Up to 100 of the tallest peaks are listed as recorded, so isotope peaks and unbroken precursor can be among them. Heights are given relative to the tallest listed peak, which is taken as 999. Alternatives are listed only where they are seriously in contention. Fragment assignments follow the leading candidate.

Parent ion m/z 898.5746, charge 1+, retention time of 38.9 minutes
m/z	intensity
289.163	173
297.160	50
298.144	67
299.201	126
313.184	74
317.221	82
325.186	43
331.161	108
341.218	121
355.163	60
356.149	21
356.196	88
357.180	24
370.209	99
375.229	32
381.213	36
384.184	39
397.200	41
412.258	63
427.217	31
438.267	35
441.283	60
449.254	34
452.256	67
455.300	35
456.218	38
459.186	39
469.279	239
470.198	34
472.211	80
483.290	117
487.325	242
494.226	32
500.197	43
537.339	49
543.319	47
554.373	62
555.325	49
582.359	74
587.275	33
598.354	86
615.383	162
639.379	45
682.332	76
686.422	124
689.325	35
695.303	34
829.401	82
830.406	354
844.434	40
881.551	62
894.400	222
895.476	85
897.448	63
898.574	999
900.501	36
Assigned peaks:
ion	m/z
y3	317.221
y5	487.325
y6	615.383
y7	686.422
b4	412.258
b5	469.279
b6	582.359
b7	639.379
y6-NH3	598.354
b5-NH3	452.256
a5	441.283
precursor-NH3	881.551
precursor	898.574
internal QGIG	356.196
internal IAQG	370.209
Putative peptide: VIAQGIGKL
Match confidence: confident, 99%
Molecular formula: C41H75N11O11
Theoretical neutral mass: 897.5648 Da
Cleavages seen: 6 of 8
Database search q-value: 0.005
Observed mass: 897.567 Da
Residues the ladder does not order: V1-I2, K8-L9

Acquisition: Species: Camelus dromedarius. Supraoptic nucleus extracted in aqueous 2,5-dihydroxybenzoic acid; extracts pooled by season, fractionated on C18 HPLC (HFBA) every 2 min; selected fractions analysed by nano-LC (PepMap C18, formic acid/acetonitrile) MS/MS on Bruker Impact HD with CaptiveSpray. Experimental condition: run type: fraction series; material: supraoptic nucleus; setting: winter; extract: aqueous 2,5-dihydroxybenzoic acid extract, C18 HPLC fraction. Which protease was used? None; the peptides were measured undigested. Analysis was carried out on impact HD.